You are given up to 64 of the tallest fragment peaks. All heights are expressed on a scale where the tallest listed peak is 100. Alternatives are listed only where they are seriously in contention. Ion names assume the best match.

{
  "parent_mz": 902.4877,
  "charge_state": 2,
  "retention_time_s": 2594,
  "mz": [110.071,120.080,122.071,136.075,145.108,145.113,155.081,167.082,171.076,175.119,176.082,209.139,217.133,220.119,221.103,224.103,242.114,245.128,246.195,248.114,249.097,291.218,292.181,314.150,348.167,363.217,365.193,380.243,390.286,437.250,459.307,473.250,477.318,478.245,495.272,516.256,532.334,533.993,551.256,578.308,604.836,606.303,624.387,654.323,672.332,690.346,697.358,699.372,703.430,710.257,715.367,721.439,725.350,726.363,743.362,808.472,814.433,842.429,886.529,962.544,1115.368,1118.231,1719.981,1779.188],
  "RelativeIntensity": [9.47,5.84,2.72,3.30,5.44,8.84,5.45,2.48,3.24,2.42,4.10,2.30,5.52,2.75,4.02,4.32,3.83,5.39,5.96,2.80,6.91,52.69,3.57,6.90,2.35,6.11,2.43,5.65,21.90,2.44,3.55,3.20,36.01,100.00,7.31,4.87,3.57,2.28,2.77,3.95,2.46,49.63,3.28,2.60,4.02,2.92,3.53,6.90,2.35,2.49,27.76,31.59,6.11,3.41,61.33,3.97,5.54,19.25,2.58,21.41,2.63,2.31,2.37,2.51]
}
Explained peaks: 291.218 is y1 | 390.286 is y2 | 477.318 is y3 | 624.387 is y4 | 721.439 is y5 | 808.472 is y6 | 962.544 is y8 | 292.181 is b1 | 363.217 is b2 | 478.245 is b3 | 606.303 is b4 | 743.362 is b5 | 842.429 is b6 | 459.307 is y3-H2O | 703.430 is y5-H2O | 725.350 is b5-H2O | 578.308 is a4 | 715.367 is a5 | 814.433 is a6 | 155.081 is int(PG) | 217.133 is int(PF-CO) | 224.103 is int(PGS-H2O) | 242.114 is int(PGS) | 245.128 is int(PF) | 365.193 is int(QHV) | 110.071 is immonium H | 120.080 is immonium F
Candidates, best first:
#1 [+144.1021]-FADQHVPGSPFSVK[+144.1021] 0.99
Mods: an iTRAQ 4-plex tag on the N-terminus and an iTRAQ 4-plex tag on K14; Formula: C78[13C]6H126N20[15N]2O22; Calculated monoisotopic mass: 1802.9559 Da; Intensity explained: 78%; Bonds covered: 12 of 13; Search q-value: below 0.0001; Species: Homo sapiens; Measured neutral mass: 1802.961 Da; Stretches of unproven order: P7-G8

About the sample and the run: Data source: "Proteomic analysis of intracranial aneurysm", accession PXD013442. The sample derives from Homo sapiens. Recorded for this sample: material: brain vessel tissue; groups in itraq mix: control and three intracranial aneurysm subgroups (pooled). Proteins were subjected to digestion with trypsin. MS instrument: LTQ Orbitrap | fragmentation: HCD.